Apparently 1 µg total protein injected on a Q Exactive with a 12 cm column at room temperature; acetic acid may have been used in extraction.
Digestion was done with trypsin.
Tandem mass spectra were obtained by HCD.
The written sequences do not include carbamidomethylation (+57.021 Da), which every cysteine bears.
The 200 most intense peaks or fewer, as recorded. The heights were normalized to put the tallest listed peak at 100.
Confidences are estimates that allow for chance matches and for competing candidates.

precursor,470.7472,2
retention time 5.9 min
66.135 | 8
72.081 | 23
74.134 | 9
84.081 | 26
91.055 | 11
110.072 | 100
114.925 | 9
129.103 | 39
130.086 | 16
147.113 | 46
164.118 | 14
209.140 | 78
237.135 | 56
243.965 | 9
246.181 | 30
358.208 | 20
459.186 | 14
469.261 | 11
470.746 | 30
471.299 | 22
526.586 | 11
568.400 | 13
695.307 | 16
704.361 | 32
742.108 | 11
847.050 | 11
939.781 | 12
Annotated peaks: {"147.11": "y1", "246.18": "y2", "704.36": "y6", "237.14": "b2", "695.31": "b6", "129.10": "y1-H2O", "130.09": "y1-NH3", "209.14": "a2", "470.75": "precursor^2", "459.19": "TNQD internal", "72.08": "immonium V", "84.08": "immonium K-NH3", "110.07": "immonium H"}
Rank 1: HVTNQDVK (0.90)
Modifications: none | Elemental formula: C39H65N13O14 | Monoisotopic mass: 939.4774 Da | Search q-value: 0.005 | Measured neutral mass: 939.480 Da | Stretches of unproven order: H1-V2, T3-D6